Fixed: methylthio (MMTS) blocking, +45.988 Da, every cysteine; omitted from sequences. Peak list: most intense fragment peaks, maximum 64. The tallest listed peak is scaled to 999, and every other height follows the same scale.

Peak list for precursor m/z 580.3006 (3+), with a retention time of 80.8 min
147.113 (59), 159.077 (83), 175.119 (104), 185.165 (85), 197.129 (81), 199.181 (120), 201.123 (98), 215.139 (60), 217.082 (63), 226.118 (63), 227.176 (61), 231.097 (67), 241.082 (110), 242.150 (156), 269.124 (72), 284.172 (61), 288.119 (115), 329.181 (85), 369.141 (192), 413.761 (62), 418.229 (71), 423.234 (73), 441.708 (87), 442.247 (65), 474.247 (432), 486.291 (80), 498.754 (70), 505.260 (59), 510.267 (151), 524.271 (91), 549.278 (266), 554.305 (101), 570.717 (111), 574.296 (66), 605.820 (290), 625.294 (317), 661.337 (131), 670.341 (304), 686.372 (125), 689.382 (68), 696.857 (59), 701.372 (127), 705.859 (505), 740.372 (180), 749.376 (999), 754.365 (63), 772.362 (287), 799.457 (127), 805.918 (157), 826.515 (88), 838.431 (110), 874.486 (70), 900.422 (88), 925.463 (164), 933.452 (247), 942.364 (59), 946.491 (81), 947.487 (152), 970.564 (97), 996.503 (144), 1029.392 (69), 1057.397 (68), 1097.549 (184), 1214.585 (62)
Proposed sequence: GALSAELTASHFGGGVHK
Match probability: 0.99
Molecular formula: C76H119N23O24
Precursor error: +0.1 ppm
Share of listed intensity explained: 53%
Bonds covered: 13 of 17
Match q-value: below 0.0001
Source protein: Nucleolar protein 14 (Nop14, Q8R3N1)
Residues: 154-171
Fragment ions:
147.113 59 y1
159.077 83 internal SA
175.119 104 none
185.165 85 none
197.129 81 internal LT-H2O
199.181 120 none
201.123 98 internal LS
215.139 60 internal LT
217.082 63 none
226.118 63 none
227.176 61 none
231.097 67 none
241.082 110 none
242.150 156 b3
269.124 72 none
284.172 61 y2
288.119 115 internal SAE
329.181 85 b4
369.141 192 none
413.761 62 none
418.229 71 none
423.234 73 y4-NH3
441.708 87 none
442.247 65 none
474.247 432 none
486.291 80 none
498.754 70 y10++
505.260 59 none
510.267 151 none
524.271 91 none
549.278 266 y11++
554.305 101 y6
570.717 111 none
574.296 66 precursor-H2O+++
605.820 290 y12++
625.294 317 none
661.337 131 y13-H2O++
670.341 304 y13++
686.372 125 none
689.382 68 none
696.857 59 y14-H2O++
701.372 127 y7
705.859 505 y14++
740.372 180 y15-H2O++
749.376 999 y15++
754.365 63 none
772.362 287 none
799.457 127 none
805.918 157 y16++
826.515 88 none
838.431 110 y8
874.486 70 none
900.422 88 none
925.463 164 y9
933.452 247 none
942.364 59 none
946.491 81 none
947.487 152 none
970.564 97 none
996.503 144 y10
1029.392 69 none
1057.397 68 none
1097.549 184 y11
1214.585 62 none

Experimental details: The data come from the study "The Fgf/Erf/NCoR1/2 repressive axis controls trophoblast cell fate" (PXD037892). Taxonomy: Mus musculus. Conditions of this sample: strain: TSGFP trophoblast stem cell line; material: trophoblast stem cells; genotype: Tbl1x-3xFlag overexpression; treatment: PD0325901; dose: 3 µM; extract: anti-FLAG co-immunoprecipitation of nuclear extract, on-bead digest; method: Orbitrap Fusion Lumos. Enzyme: trypsin. Tandem mass spectra were obtained by HCD.